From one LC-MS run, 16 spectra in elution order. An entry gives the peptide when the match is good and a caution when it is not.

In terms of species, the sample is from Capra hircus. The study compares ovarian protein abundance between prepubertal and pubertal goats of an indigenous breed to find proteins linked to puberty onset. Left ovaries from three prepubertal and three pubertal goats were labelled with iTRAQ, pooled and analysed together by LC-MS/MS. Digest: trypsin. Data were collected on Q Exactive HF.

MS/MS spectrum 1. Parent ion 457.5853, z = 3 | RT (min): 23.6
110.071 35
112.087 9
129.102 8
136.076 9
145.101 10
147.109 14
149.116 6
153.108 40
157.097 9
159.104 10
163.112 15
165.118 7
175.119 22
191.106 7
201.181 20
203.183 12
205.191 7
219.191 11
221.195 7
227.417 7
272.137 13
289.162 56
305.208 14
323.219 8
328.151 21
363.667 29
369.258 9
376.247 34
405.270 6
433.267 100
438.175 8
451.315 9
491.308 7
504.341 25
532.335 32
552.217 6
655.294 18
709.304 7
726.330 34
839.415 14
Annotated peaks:
175.119 → y1 +R
289.162 → y2 +N
655.294 → y5 +GHD[Carbamidomethyl]
328.151 → y5²⁺
726.330 → y6 +A
363.667 → y6²⁺
839.415 → y7 +L
376.247 → b1 +[iTRAQ8plex]-A
433.267 → b2 +G
532.335 → b3 +V
272.137 → y2-NH3
709.304 → y6-NH3
405.270 → a2
504.341 → a3
129.102 → internal GV-CO
157.097 → internal GV
438.175 → internal AGHD[Carbamidomethyl]
110.071 → imm. H
112.087 → imm. R-NH3
Suggested sequence: [iTRAQ8plex]-AGVLAGHD[Carbamidomethyl]NR (40%); else [iTRAQ8plex]-AGVLAGH[Carbamidomethyl]DNR (35%)
The peaks do not settle the modification site.

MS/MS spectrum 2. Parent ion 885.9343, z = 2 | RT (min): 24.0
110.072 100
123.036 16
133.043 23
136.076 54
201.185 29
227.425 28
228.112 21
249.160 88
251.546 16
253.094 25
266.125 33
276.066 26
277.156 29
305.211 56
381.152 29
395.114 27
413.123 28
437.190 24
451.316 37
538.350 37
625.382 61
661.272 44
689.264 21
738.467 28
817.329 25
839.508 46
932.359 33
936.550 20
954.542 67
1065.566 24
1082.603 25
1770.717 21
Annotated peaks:
451.316 → y1 +K[iTRAQ8plex]
538.350 → y2 +S
625.382 → y3 +S
738.467 → y4 +L
839.508 → y5 +T
954.542 → y6 +D
1082.603 → y7 +Q
277.156 → b2 +YI
437.190 → b3 +C[Carbamidomethyl]
689.264 → b5 +DH
817.329 → b6 +Q
932.359 → b7 +D
1065.566 → y7-NH3
249.160 → a2
661.272 → a5
253.094 → internal DH
266.125 → internal HQ
276.066 → internal C[Carbamidomethyl]D
381.152 → internal DHQ
413.123 → internal C[Carbamidomethyl]DH
110.072 → imm. H
133.043 → imm. C(cam)
136.076 → imm. Y
305.211 → tag ion
Suggested sequence: YIC[Carbamidomethyl]DHQDTLSSK[iTRAQ8plex] (99%)
Chemical formula: C68[13C]7H119N20[15N]O26S; Backbone bonds with an ion: 9 of 11; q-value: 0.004

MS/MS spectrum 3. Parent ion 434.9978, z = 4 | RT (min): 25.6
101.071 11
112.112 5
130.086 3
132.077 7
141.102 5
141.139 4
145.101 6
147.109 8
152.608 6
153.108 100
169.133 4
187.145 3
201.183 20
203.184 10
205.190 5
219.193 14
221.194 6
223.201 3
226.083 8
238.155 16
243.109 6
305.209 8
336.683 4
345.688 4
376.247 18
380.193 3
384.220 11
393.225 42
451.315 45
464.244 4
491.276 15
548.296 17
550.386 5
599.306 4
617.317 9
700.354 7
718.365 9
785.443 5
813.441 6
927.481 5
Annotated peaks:
451.315 → y1 +K[iTRAQ8plex]
550.386 → y2 +V
376.247 → b1 +[iTRAQ8plex]-A
491.276 → b2 +D
548.296 → b3 +G
617.317 → b4 +S[Dehydrated]
718.365 → b5 +T
599.306 → b4-H2O
700.354 → b5-H2O
813.441 → b6-H2O
927.481 → b7-H2O
101.071 → imm. Q
305.209 → tag ion
Suggested sequence: [iTRAQ8plex]-ADGS[Dehydrated]TINQNVK[iTRAQ8plex] (85%); else [iTRAQ8plex]-ADGST[Dehydrated]INQNVK[iTRAQ8plex] (5%)
The peaks do not settle the modification site.
Chemical formula: C60[13C]14H125N21[15N]2O24; Backbone bonds with an ion: 7 of 10; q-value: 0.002

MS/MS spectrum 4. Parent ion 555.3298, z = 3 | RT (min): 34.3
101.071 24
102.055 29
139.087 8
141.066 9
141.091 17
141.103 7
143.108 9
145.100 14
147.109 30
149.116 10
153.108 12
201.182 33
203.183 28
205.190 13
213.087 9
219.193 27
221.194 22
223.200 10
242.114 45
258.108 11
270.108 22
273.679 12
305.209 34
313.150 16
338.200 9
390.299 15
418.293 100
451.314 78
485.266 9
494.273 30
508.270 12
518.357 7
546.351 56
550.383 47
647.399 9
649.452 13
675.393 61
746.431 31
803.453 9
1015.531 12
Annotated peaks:
451.314 → y1 +K[iTRAQ8plex]
550.383 → y2 +V
649.452 → y3 +V
418.293 → b1 +[iTRAQ8plex]-I
546.351 → b2 +Q
675.393 → b3 +E
746.431 → b4 +A
803.453 → b5 +G
1015.531 → b7 +T[Dehydrated]E
390.299 → a1
518.357 → a2
647.399 → a3
141.066 → internal GT[Dehydrated]
213.087 → internal T[Dehydrated]E
258.108 → internal QE
270.108 → internal GT[Dehydrated]E
101.071 → imm. Q
102.055 → imm. E
305.209 → tag ion
Suggested sequence: [iTRAQ8plex]-IQEAGT[Dehydrated]EVVK[iTRAQ8plex] (70%); else [iTRAQ8plex]-IQEAGTE[Dehydrated]VVK[iTRAQ8plex] (20%)
The peaks do not settle the modification site.

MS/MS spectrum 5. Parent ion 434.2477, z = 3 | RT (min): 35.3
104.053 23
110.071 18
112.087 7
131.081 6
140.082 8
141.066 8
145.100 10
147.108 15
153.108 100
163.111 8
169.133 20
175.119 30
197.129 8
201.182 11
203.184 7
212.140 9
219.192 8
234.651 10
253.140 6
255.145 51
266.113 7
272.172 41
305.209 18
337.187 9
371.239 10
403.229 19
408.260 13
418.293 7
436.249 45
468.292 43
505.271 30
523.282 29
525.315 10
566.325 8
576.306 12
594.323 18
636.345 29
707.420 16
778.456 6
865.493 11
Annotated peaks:
175.119 → y1 +R
272.172 → y2 +P
371.239 → y3 +V
468.292 → y4 +P
234.651 → y4²⁺
525.315 → y5 +G
707.420 → y7 +VT[Dehydrated]
778.456 → y8 +A
865.493 → y9 +S
436.249 → b1 +[iTRAQ8plex]-M
523.282 → b2 +S
594.323 → b3 +A
255.145 → y2-NH3
505.271 → b2-H2O
576.306 → b3-H2O
408.260 → a1
566.325 → a3
141.066 → internal T[Dehydrated]G
169.133 → internal PV-CO
197.129 → internal PV
337.187 → internal VT[Dehydrated]GP
104.053 → imm. M
112.087 → imm. R-NH3
Suggested sequence: [iTRAQ8plex]-MSAVT[Dehydrated]GPVPR (90%)
Chemical formula: C50[13C]7H97N16[15N]O15S; Backbone bonds with an ion: 8 of 9; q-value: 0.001

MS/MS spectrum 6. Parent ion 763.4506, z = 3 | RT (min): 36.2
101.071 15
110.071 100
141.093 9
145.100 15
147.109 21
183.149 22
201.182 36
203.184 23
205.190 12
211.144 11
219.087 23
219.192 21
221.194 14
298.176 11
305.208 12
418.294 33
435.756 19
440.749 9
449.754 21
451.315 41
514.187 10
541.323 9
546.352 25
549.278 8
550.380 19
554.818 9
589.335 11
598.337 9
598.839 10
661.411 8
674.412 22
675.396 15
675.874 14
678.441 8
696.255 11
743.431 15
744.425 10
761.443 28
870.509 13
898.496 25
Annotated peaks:
451.315 → y1 +K[iTRAQ8plex]
550.380 → y2 +V
678.441 → y3 +Q
418.294 → b1 +[iTRAQ8plex]-L
546.352 → b2 +Q
674.412 → b3 +Q
761.443 → b4 +S
898.496 → b5 +H
449.754 → b5²⁺
554.818 → b7²⁺ +PL
598.337 → b8²⁺ +S
661.411 → y3-NH3
743.431 → b4-H2O
440.749 → b5-H2O²⁺
589.335 → b8-H2O²⁺
870.509 → a5
183.149 → internal PL-CO
211.144 → internal PL
298.176 → internal PLS
101.071 → imm. Q
110.071 → imm. H
305.208 → tag ion
598.839 → b8²⁺ iso1
Suggested sequence: [iTRAQ8plex]-LQQSHPLSATQIQVK[iTRAQ8plex] selected as M+2 (98%)
Chemical formula: C87[13C]14H172N28[15N]2O29; Backbone bonds with an ion: 10 of 14; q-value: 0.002

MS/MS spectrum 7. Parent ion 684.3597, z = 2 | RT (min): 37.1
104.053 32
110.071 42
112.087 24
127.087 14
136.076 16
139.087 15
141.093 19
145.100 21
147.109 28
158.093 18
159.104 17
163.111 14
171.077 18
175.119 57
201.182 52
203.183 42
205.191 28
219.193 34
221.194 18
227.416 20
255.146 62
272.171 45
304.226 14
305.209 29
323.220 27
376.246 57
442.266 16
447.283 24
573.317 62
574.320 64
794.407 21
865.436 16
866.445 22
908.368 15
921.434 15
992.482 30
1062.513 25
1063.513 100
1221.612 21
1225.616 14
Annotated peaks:
175.119 → y1 +R
272.171 → y2 +P
573.317 → y5 +AMV
376.246 → b1 +[iTRAQ8plex]-A
447.283 → b2 +A
794.407 → b5 +MTD
865.436 → b6 +A
158.093 → y1-NH3
255.146 → y2-NH3
104.053 → imm. M
112.087 → imm. R-NH3
574.320 → y5 iso1
866.445 → b6 iso1
Suggested sequence: [iTRAQ8plex]-AAMTDAMVPR selected as M+1 (99%)
Chemical formula: C50[13C]7H99N16[15N]O17S2; Backbone bonds with an ion: 6 of 9; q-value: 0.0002

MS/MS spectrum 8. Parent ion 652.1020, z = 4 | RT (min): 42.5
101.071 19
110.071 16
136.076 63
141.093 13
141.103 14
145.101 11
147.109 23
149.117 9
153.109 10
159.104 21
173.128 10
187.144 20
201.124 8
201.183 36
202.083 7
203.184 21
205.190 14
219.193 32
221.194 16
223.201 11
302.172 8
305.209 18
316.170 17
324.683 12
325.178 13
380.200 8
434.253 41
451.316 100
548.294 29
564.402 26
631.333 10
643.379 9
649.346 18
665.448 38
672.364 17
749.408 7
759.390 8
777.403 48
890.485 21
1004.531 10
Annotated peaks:
451.316 → y1 +K[iTRAQ8plex]
564.402 → y2 +I
665.448 → y3 +T
643.379 → y9²⁺
434.253 → b1 +[iTRAQ8plex]-E
548.294 → b2 +N
649.346 → b3 +T
777.403 → b4 +Q
890.485 → b5 +L
1004.531 → b6 +N
749.408 → y11-NH3²⁺
631.333 → b3-H2O
759.390 → b4-H2O
173.128 → internal LS-CO
201.124 → internal LS
202.083 → internal NS
302.172 → internal LST
101.071 → imm. Q
136.076 → imm. Y
305.209 → tag ion
Suggested sequence: [iTRAQ8plex]-ENTQLNSNN[Deamidated]GYLSTVTIK[iTRAQ8plex] (70%); else [iTRAQ8plex]-ENTQLNSN[Deamidated]NGYLSTVTIK[iTRAQ8plex] (15%)

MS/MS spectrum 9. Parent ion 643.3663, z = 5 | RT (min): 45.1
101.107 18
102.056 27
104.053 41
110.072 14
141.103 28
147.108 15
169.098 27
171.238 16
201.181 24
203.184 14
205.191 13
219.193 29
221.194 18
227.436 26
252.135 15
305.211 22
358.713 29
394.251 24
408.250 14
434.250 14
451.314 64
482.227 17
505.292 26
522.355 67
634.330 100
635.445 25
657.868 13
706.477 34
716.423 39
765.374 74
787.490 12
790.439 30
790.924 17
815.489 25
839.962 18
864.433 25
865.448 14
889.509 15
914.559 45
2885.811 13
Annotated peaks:
451.314 → y1 +K[iTRAQ8plex]
522.355 → y2 +A
635.445 → y3 +L
706.477 → y4 +A
434.250 → b1 +[iTRAQ8plex]-E
505.292 → b2 +A
634.330 → b3 +E
765.374 → b4 +M
864.433 → b5 +V
790.439 → b9²⁺
839.962 → b10²⁺ +V
889.509 → b11²⁺ +V
141.103 → internal PA-CO
169.098 → internal PA
716.423 → internal PAK[iTRAQ8plex]D
815.489 → internal PAK[iTRAQ8plex]DV
914.559 → internal PAK[iTRAQ8plex]DVV
102.056 → imm. E
104.053 → imm. M
305.211 → tag ion
Suggested sequence: [iTRAQ8plex]-EAEMVPAK[iTRAQ8plex]DVVPATETEVALAK[iTRAQ8plex] selected as M+2 (99%)
Chemical formula: C121[13C]21H240N33[15N]3O44S; Backbone bonds with an ion: 12 of 21; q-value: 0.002

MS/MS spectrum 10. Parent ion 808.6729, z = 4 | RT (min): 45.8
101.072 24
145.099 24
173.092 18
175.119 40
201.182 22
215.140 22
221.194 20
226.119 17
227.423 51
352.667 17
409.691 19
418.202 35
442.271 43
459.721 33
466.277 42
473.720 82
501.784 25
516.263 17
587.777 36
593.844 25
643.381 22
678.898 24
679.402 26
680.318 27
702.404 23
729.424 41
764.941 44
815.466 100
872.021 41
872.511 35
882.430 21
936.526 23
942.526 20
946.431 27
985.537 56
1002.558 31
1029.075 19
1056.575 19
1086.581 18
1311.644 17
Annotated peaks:
175.119 → y1 +R
466.277 → y4 +PPP
1002.558 → y8
501.784 → y8²⁺
593.844 → y10²⁺ +LA
643.381 → y11²⁺ +V
678.898 → y12²⁺ +A
729.424 → y13²⁺ +T
764.941 → y14²⁺ +A
815.466 → y15²⁺ +T
936.526 → y17²⁺ +EI
1029.075 → y19²⁺ +GQ
1086.581 → y20²⁺ +D
442.271 → b1 +[iTRAQ8plex]-H
352.667 → b3²⁺ +M[Oxidation]D
409.691 → b5²⁺ +GG
946.431 → b6 +Q
473.720 → b6²⁺
587.777 → b8²⁺ +ID
680.318 → b10²⁺ +GQ
702.404 → y6-NH3
985.537 → y8-NH3
1056.575 → y9-NH3
145.099 → internal TA-CO
173.092 → internal TA
215.140 → internal IT
101.072 → imm. Q
679.402 → y12²⁺ iso1
Suggested sequence: [iTRAQ8plex]-HM[Oxidation]DGGQIDGQEITATAVLAPWPRPPPR selected as M+1 (99%)
Chemical formula: C135[13C]7H224N41[15N]O42S; Backbone bonds with an ion: 16 of 26; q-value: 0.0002

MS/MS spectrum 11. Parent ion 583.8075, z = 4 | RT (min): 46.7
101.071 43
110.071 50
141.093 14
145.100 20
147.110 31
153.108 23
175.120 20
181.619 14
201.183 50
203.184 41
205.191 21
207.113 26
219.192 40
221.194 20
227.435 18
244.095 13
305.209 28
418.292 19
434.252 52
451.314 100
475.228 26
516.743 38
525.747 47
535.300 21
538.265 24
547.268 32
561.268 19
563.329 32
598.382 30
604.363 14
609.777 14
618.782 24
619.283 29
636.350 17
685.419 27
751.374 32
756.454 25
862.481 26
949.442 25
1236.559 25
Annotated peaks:
451.314 → y1 +K[iTRAQ8plex]
598.382 → y2 +F
685.419 → y3 +S
756.454 → y4 +A
434.252 → b1 +[iTRAQ8plex]-E
535.300 → b2 +T
636.350 → b3 +T
751.374 → b4 +D
949.442 → b6 +T[Dehydrated]D
1236.559 → b9 +TAD
101.071 → imm. Q
Suggested sequence: [iTRAQ8plex]-ETTDT[Dehydrated]DTADQVIASFK[iTRAQ8plex] (45%); else [iTRAQ8plex]-ETTDTD[Dehydrated]TADQVIASFK[iTRAQ8plex] (25%); else [iTRAQ8plex]-ETTDTDT[Dehydrated]ADQVIASFK[iTRAQ8plex] (15%)
The peaks do not settle the modification site.

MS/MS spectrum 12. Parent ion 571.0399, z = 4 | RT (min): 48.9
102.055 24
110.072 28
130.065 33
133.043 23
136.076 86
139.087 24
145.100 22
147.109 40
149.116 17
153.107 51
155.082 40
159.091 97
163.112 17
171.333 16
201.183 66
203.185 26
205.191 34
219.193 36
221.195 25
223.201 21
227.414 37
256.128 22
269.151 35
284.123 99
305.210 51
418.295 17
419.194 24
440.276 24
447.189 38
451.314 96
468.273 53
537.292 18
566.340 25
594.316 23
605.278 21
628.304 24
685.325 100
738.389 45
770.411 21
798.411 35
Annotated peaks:
451.314 → y1 +K[iTRAQ8plex]
566.340 → y2 +D
738.389 → y4 +GN[Deamidated]
468.273 → b1 +[iTRAQ8plex]-Y
628.304 → b2 +C[Carbamidomethyl]
685.325 → b3 +G
798.411 → b4 +I
440.276 → a1
770.411 → a4
284.123 → internal PGE
102.055 → imm. E
133.043 → imm. C(cam)
136.076 → imm. Y
159.091 → imm. W
305.210 → tag ion
Suggested sequence: [iTRAQ8plex]-YC[Carbamidomethyl]GIPGEYWLGN[Deamidated]DK[iTRAQ8plex] (70%)

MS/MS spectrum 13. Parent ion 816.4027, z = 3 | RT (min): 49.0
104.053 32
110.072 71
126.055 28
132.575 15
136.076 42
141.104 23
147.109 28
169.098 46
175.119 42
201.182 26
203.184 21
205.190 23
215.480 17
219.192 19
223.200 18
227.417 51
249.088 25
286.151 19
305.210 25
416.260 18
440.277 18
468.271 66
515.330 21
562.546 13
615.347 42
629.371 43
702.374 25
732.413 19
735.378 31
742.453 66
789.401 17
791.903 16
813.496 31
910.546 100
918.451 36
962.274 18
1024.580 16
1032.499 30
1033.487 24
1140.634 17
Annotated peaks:
175.119 → y1 +R
416.260 → y3 +LQ
515.330 → y4 +V
629.371 → y5 +N
742.453 → y6 +L
813.496 → y7 +A
910.546 → y8 +P
1024.580 → y9 +N
468.271 → b1 +[iTRAQ8plex]-Y
615.347 → b2 +F
702.374 → b3 +S
789.401 → b4 +S
918.451 → b5 +E
1032.499 → b6 +N
286.151 → y2-NH3
440.277 → a1
141.104 → internal PA-CO
169.098 → internal PA
104.053 → imm. M
136.076 → imm. Y
305.210 → tag ion
Suggested sequence: [iTRAQ8plex]-YFSSENMDGSNPALNVLQR selected as M+1 (98%)
Chemical formula: C98[13C]7H164N29[15N]O35S; Backbone bonds with an ion: 14 of 18; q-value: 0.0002

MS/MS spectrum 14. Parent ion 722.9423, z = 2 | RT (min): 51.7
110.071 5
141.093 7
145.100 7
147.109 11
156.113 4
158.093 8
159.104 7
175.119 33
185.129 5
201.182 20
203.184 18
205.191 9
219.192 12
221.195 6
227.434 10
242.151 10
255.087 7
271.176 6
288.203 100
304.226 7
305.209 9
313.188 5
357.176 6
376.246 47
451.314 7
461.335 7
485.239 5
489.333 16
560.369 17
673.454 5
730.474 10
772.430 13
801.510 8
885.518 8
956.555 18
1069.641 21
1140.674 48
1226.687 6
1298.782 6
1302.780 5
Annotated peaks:
175.119 → y1 +R
288.203 → y2 +I
772.430 → y7
885.518 → y8 +L
956.555 → y9 +A
1069.641 → y10 +L
376.246 → b1 +[iTRAQ8plex]-A
489.333 → b2 +L
560.369 → b3 +A
673.454 → b4 +L
730.474 → b5 +G
801.510 → b6 +A
158.093 → y1-NH3
271.176 → y2-NH3
461.335 → a2
185.129 → internal LA
242.151 → internal LQ
313.188 → internal ALQ
357.176 → internal LQN[Deamidated]
Suggested sequence: [iTRAQ8plex]-ALALGALQN[Deamidated]IR (98%)
Chemical formula: C57[13C]7H113N18[15N]O18; Backbone bonds with an ion: 8 of 10

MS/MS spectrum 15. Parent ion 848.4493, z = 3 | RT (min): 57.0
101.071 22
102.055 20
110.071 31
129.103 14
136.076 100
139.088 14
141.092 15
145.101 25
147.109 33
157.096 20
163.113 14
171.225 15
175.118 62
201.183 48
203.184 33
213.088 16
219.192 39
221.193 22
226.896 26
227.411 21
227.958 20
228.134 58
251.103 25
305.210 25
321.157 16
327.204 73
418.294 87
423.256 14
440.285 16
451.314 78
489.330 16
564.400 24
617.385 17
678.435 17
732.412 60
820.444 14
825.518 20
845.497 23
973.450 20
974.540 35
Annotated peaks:
451.314 → y1 +K[iTRAQ8plex]
564.400 → y2 +I
678.435 → y3 +N
418.294 → b1 +[iTRAQ8plex]-I
489.330 → b2 +A
617.385 → b3 +Q
732.412 → b4 +D
845.497 → b5 +L
974.540 → b6 +E
101.071 → imm. Q
102.055 → imm. E
136.076 → imm. Y
305.210 → tag ion
Suggested sequence: [iTRAQ8plex]-IAQDLEM[Oxidation]YGVNYFNIK[iTRAQ8plex] selected as M+1 (80%); else [iTRAQ8plex]-IAQDLEM[Oxidation]YGVN[Deamidated]YFNIK[iTRAQ8plex] (20%)
A deamidated peptide is hard to tell from a heavier isotope of the unmodified one.

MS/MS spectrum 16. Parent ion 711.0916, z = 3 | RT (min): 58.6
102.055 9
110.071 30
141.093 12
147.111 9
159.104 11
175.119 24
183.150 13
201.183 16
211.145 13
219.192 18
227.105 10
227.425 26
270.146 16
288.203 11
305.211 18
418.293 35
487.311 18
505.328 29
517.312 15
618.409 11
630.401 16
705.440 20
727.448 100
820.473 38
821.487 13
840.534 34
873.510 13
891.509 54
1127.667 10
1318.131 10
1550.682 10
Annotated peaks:
175.119 → y1 +R
288.203 → y2 +L
517.312 → y4 +TQ
630.401 → y5 +L
727.448 → y6 +P
840.534 → y7 +L
1127.667 → y10 +STV
418.293 → b1 +[iTRAQ8plex]-L
505.328 → b2 +S
618.409 → b3 +L
705.440 → b4 +S
820.473 → b5 +N[Deamidated]
891.509 → b6 +A
487.311 → b2-H2O
873.510 → b6-H2O
183.150 → internal LP-CO
211.145 → internal LP
305.211 → tag ion
Suggested sequence: [iTRAQ8plex]-LSLSN[Deamidated]AISTVLPLTQLR (90%)
Chemical formula: C88[13C]7H167N24[15N]O29; Backbone bonds with an ion: 13 of 16